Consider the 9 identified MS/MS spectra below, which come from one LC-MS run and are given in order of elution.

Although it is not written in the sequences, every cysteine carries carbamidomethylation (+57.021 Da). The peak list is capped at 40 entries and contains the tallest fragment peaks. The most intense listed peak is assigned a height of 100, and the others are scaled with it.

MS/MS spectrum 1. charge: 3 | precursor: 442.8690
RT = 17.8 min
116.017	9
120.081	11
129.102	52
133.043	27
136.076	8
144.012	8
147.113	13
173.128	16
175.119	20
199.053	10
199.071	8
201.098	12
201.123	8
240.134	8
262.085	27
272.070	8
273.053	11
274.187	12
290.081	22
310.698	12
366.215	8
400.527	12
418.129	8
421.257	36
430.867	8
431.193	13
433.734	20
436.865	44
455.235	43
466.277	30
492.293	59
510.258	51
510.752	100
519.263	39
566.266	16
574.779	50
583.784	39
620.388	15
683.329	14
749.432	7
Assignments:
- y1 +R, 175.119
- y2 +V, 274.187
- y3 +F, 421.257
- y4 +A, 492.293
- y5 +K, 620.388
- y5++, 310.698
- y6 +E, 749.432
- y7++ +C, 455.235
- y8++ +Q, 519.263
- y9++ +E, 583.784
- b2 +CE, 290.081
- y6-H2O++, 366.215
- y8-H2O++, 510.258
- y8-NH3++, 510.752
- y9-H2O++, 574.779
- b2-H2O, 272.070
- a1, 133.043
- a2, 262.085
- parent-H2O+++, 436.865
- F immonium, 120.081
Candidate: CEQCEKAFVR (99%)
Explained intensity: 69%; Bond coverage: 9 of 9

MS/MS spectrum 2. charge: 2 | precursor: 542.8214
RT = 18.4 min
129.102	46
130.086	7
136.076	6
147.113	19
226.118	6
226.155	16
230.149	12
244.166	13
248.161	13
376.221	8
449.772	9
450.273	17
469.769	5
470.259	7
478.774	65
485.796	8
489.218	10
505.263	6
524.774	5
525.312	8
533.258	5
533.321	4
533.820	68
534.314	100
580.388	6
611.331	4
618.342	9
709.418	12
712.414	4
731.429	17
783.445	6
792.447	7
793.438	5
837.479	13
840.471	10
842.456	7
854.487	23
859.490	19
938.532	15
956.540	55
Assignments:
- y1 +K, 147.113
- y2 +T, 248.161
- y3 +Q, 376.221
- y4 +E, 505.263
- y5 +L, 618.342
- y6 +L, 731.429
- y7 +Q, 859.490
- y8 +P, 956.540
- y8++, 478.774
- b2 +KP, 226.155
- b5 +QLL, 580.388
- b6 +E, 709.418
- b7 +Q, 837.479
- b8 +T, 938.532
- b8++, 469.769
- y1-H2O, 129.102
- y1-NH3, 130.086
- y2-H2O, 230.149
- y7-NH3, 842.456
- y8-NH3++, 470.259
- b4-NH3, 450.273
- parent-H2O++, 533.820
- parent-NH3++, 534.314
- internal PQ, 226.118
Candidate: KPQLLEQTK (99%)
Explained intensity: 81%; Bond coverage: 8 of 8

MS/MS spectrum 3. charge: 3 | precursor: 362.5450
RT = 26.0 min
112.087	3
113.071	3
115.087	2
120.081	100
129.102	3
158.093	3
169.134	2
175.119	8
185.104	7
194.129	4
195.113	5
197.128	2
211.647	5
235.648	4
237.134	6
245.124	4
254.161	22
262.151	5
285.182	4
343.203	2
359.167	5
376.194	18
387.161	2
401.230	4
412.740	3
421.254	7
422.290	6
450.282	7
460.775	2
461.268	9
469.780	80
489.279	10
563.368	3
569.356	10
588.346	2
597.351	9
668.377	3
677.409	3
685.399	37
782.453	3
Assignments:
- y1 +R, 175.119
- y2 +S, 262.151
- y3 +N, 376.194
- y4 +L, 489.279
- y5 +V, 588.346
- y6 +P, 685.399
- y6++, 343.203
- y7++ +R, 421.254
- y8++ +P, 469.780
- b3 +FPR, 401.230
- b5 +PV, 597.351
- b7++ +LN, 412.740
- y1-NH3, 158.093
- y3-NH3, 359.167
- y6-NH3, 668.377
- y8-H2O++, 460.775
- y8-NH3++, 461.268
- a5, 569.356
- internal PV-CO, 169.134
- internal PV, 197.128
- internal PR, 254.161
- internal PRPV, 450.282
- internal PRPVL, 563.368
- internal PRPVLN, 677.409
- R-NH3 immonium, 112.087
- F immonium, 120.081
Candidate: FPRPVLNSR (99%)
Explained intensity: 86%; Bond coverage: 8 of 8

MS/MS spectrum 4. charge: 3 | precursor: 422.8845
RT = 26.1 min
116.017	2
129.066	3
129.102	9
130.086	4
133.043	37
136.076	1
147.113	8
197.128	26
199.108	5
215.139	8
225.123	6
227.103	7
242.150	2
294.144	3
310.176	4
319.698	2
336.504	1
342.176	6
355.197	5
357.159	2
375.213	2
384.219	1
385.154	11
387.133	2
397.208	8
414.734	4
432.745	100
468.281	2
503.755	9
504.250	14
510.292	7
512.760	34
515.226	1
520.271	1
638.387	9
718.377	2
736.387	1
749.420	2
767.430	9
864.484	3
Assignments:
- y1 +K, 147.113
- y2 +Y, 310.176
- y3 +S, 397.208
- y3++, 199.108
- y4 +L, 510.292
- y5 +K, 638.387
- y5++, 319.698
- y6 +E, 767.430
- y6++, 384.219
- y7 +P, 864.484
- y7++, 432.745
- y8++ +C, 512.760
- y8+++, 342.176
- y1-H2O, 129.102
- y1-NH3, 130.086
- y6-H2O, 749.420
- y6-H2O++, 375.213
- y8-H2O++, 503.755
- y8-NH3++, 504.250
- b2-H2O, 225.123
- b3-H2O, 385.154
- a2, 215.139
- internal PE, 227.103
- internal PEK, 355.197
- internal CPE, 387.133
- internal PEKL, 468.281
- internal CPEK, 515.226
- internal PEKLSY, 718.377
- C(cam) immonium, 133.043
- Y immonium, 136.076
Candidate: EICPEKLSYK (99%)
Explained intensity: 87%; Bond coverage: 8 of 9

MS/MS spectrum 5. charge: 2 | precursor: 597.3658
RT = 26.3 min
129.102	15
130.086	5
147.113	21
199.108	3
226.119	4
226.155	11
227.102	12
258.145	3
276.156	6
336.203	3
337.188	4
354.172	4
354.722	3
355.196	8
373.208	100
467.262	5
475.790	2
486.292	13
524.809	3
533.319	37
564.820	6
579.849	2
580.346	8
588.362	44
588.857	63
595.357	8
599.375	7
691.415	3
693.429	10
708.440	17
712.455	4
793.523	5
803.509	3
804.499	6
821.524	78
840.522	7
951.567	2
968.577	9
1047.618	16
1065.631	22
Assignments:
- y1 +K, 147.113
- y2 +E, 276.156
- y3 +P, 373.208
- y4 +L, 486.292
- y5 +L, 599.375
- y6 +I, 712.455
- y7 +Q, 840.522
- y8 +Q, 968.577
- y9 +P, 1065.631
- y9++, 533.319
- b2 +KP, 226.155
- b5 +QQI, 595.357
- b6 +L, 708.440
- b6++, 354.722
- b7 +L, 821.524
- b9 +PE, 1047.618
- y1-H2O, 129.102
- y1-NH3, 130.086
- y2-H2O, 258.145
- y3-H2O, 355.196
- y8-H2O++, 475.790
- y9-NH3++, 524.809
- b3-H2O, 336.203
- b3-NH3, 337.188
- b6-NH3, 691.415
- b7-H2O, 803.509
- b7-NH3, 804.499
- parent-H2O++, 588.362
- parent-NH3++, 588.857
- internal PE-CO, 199.108
- internal PQ, 226.119
- internal PE, 227.102
- internal PQQI, 467.262
- internal PQQIL, 580.346
- internal PQQILL, 693.429
Candidate: KPQQILLPEK (99%)
Explained intensity: 97%; Bond coverage: 9 of 9

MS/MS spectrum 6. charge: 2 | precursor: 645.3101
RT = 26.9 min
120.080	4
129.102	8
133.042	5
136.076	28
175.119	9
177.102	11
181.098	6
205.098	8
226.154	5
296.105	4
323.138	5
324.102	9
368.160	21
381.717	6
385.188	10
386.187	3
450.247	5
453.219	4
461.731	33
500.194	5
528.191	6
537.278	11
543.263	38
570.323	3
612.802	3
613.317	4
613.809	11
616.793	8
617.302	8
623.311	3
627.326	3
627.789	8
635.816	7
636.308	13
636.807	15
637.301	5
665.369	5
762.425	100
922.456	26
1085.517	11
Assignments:
- y1 +R, 175.119
- y3 +FQ, 450.247
- y4 +S, 537.278
- y5 +K, 665.369
- y6 +P, 762.425
- y6++, 381.717
- y7 +C, 922.456
- y7++, 461.731
- y8 +Y, 1085.517
- y8++, 543.263
- y9++ +F, 616.793
- b2 +GF, 205.098
- b3 +Y, 368.160
- b4 +C, 528.191
- y7-NH3++, 453.219
- a2, 177.102
- a4, 500.194
- parent-H2O++, 636.308
- internal PK, 226.154
- internal YC-CO, 296.105
- internal YC, 324.102
- internal CPK, 386.187
- F immonium, 120.080
- C(cam) immonium, 133.042
- Y immonium, 136.076
- parent-H2O++ isotope, 636.807
Candidate: GFYCPKSFQR (99%)
Explained intensity: 82%; Bond coverage: 8 of 9

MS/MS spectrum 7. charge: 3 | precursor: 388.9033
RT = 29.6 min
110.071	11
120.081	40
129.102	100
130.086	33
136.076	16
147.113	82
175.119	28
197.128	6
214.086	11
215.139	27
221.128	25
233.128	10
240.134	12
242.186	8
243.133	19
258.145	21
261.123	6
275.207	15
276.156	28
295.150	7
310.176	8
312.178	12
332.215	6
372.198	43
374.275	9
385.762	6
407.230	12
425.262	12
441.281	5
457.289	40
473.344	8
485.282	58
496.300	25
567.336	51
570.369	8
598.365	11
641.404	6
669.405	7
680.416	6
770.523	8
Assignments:
- y1 +R, 175.119
- y2 +H, 312.178
- y3 +L, 425.262
- y4 +A, 496.300
- y5 +A, 567.336
- y6 +L, 680.416
- b3 +RTN, 372.198
- b4 +L, 485.282
- b5 +L, 598.365
- b6 +A, 669.405
- y2-NH3, 295.150
- a4, 457.289
- a5, 570.369
- H immonium, 110.071
Candidate: RTNLLAALHR (99%)
Explained intensity: 38%; Bond coverage: 7 of 9

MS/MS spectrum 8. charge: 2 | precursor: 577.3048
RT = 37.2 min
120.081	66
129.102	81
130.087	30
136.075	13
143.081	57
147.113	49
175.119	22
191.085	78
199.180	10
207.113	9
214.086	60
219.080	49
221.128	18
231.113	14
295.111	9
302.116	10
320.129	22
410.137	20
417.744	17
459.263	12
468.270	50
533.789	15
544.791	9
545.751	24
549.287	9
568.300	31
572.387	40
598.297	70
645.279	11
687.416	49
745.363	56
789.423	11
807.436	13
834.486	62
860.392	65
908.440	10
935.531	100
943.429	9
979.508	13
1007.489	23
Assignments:
- y1 +K, 147.113
- y5, 572.387
- y6 +D, 687.416
- y7 +F, 834.486
- y7++, 417.744
- y8 +T, 935.531
- y8++, 468.270
- y9++ +M, 533.789
- b2 +SM, 219.080
- b3 +T, 320.129
- b8, 908.440
- b9 +V, 1007.489
- y1-H2O, 129.102
- y1-NH3, 130.087
- y8-H2O++, 459.263
- b3-H2O, 302.116
- a2, 191.085
- a9, 979.508
- parent-H2O++, 568.300
- F immonium, 120.081
Candidate: SMTFDGRLVK (99%)
Explained intensity: 61%; Bond coverage: 7 of 9

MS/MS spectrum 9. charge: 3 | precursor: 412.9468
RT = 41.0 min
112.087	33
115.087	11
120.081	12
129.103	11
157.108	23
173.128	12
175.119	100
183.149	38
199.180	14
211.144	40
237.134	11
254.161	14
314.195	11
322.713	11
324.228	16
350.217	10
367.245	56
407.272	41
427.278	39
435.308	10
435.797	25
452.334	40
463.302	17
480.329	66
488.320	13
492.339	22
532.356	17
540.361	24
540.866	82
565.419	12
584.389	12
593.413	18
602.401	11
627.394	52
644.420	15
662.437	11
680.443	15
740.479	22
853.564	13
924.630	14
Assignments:
- y1 +R, 175.119
- y5, 644.420
- y5++, 322.713
- y7++ +LL, 435.797
- y8++ +L, 492.339
- y9++ +P, 540.866
- b2 +RP, 254.161
- b3 +L, 367.245
- b4 +L, 480.329
- b5 +L, 593.413
- b6 +S, 680.443
- y1-H2O, 157.108
- y2-NH3, 314.195
- y3-NH3, 427.278
- y4-NH3, 540.361
- y5-NH3, 627.394
- y6-NH3, 740.479
- y7-NH3, 853.564
- y9-NH3++, 532.356
- b2-NH3, 237.134
- b3-NH3, 350.217
- b4-NH3, 463.302
- b6-H2O, 662.437
- a4, 452.334
- a5, 565.419
- parent-NH3+++, 407.272
- internal PL-CO, 183.149
- internal PL, 211.144
- internal PLL, 324.228
- R-NH3 immonium, 112.087
Candidate: RPLLLSLLRR (99%)
Explained intensity: 88%; Bond coverage: 7 of 9

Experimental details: Recorded for this sample: run type: standard. The data were collected using HCD fragmentation. These are synthetic peptides, not a digest.